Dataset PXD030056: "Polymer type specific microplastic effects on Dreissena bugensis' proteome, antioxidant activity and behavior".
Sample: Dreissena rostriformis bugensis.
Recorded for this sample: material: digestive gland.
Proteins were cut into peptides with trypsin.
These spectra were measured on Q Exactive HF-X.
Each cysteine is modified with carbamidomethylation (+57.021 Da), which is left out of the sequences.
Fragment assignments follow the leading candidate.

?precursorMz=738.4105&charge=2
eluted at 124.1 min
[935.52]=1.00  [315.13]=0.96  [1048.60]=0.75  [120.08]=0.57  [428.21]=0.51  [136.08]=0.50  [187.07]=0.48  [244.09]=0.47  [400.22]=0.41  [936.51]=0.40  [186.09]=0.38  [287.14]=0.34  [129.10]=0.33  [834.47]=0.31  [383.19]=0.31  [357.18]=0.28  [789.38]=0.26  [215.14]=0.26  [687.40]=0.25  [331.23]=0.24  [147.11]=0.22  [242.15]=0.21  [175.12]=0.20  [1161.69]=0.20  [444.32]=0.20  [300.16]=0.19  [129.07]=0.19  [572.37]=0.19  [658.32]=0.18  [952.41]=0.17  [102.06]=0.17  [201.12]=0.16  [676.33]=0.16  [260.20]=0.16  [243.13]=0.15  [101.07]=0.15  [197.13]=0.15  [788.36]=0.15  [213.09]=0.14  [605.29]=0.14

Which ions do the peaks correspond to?
101.07 (a2), 102.06 (immonium E), 120.08 (immonium F), 129.07 (b2), 129.10 (y1-18), 147.11 (y1), 186.09 (b3), 187.07 (internal-GE), 197.13 (internal-LT-18), 215.14 (internal-LT), 242.15 (internal-QL), 243.13 (internal-EI), 244.09 (internal-DQ), 260.20 (y2), 287.14 (a4), 300.16 (internal-GEI), 315.13 (b4), 331.23 (y3), 357.18 (internal-DQL), 400.22 (a5), 428.21 (b5), 444.32 (y4), 572.37 (y5), 687.40 (y6), 834.47 (y7), 935.52 (y8), 1048.60 (y9), 1161.69 (y10)

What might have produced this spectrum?
1) AGGEILTFDQLALK, 99%